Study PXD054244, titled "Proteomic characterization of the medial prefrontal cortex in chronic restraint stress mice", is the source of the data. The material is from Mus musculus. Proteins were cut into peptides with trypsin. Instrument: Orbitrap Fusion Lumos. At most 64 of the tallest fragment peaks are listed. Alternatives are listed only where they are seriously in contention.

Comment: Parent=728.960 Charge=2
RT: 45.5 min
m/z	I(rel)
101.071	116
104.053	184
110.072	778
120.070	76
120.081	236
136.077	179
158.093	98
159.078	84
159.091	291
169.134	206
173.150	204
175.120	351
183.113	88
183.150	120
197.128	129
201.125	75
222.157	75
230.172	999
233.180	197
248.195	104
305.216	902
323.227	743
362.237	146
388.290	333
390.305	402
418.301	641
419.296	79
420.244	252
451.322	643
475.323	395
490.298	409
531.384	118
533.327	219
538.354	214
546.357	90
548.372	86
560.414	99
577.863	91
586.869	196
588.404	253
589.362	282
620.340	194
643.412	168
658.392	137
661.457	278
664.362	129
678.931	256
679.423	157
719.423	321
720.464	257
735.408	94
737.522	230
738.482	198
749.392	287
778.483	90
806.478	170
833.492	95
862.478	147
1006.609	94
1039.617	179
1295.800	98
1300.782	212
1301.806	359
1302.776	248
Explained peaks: 451.322 = y1; 538.354 = y2; 738.482 = y4; 1039.617 = y7; 418.301 = b1; 475.323 = b2; 588.404 = b3; 806.478 = b5; 1006.609 = b7; 720.464 = y4-H2O; 390.305 = a1; 560.414 = a3; 778.483 = a5; 104.053 = Imm-M; 305.216 = tag ion
Proposed peptide: (+304.21)-IGLMSLSK(+304.21) [99%]
Mods: a TMTpro tag on the N-terminus and a TMTpro tag on K8
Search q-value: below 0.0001
Source protein: Utrophin (Utrn, E9Q6R7)
Residues the ladder does not order: none